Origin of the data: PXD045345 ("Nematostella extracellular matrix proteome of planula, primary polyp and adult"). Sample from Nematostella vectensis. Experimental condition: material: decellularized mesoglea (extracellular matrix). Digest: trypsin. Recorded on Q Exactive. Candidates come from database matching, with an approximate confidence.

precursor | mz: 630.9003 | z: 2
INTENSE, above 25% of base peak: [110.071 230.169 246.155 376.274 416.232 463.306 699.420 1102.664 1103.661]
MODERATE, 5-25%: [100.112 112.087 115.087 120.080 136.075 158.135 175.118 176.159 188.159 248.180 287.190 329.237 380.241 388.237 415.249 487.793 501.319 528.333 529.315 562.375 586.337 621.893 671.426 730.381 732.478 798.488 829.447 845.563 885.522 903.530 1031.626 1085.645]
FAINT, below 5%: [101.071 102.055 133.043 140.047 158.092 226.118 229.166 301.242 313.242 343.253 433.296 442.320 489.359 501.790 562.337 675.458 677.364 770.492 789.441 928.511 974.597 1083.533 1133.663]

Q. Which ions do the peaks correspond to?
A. 102.06 imm. E, 230.17 whole tag, 287.19 b1, 376.27 y1, 388.24 a2, 416.23 b2, 463.31 y2, 501.32 a3, 529.32 b3, 562.38 y3, 586.34 b4, 621.89 precursor-H2O++, 671.43 a5, 675.46 y4, 699.42 b5, 732.48 y5, 770.49 a6, 798.49 b6, 845.56 y6, 885.52 b7, 974.60 y7

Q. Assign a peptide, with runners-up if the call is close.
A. (+229.16)-GELGLVSK(+229.16) (99%)

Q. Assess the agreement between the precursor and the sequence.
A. The calculated value is m/z 630.9000, and the resulting error is +0.4 ppm.

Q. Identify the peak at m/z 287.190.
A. m/z 287.190 is identified as b1, representing the first residue (G), charge 1+.